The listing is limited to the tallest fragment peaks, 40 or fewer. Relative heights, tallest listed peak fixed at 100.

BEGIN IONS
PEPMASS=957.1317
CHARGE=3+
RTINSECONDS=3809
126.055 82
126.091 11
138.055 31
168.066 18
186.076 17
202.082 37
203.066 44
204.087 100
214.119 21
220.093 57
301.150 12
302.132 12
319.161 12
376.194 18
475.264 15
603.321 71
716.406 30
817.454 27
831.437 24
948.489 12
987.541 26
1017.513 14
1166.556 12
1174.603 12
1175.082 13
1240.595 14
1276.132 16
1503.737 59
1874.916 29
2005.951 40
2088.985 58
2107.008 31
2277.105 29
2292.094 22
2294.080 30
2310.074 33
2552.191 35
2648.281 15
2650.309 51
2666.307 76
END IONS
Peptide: no peptide assigned

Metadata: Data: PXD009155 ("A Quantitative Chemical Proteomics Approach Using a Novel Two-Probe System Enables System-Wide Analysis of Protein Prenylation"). Species in the dataset: Homo sapiens and Mus musculus. Protease: trypsin. The mass spectrometer used for acquisition was Q Exactive.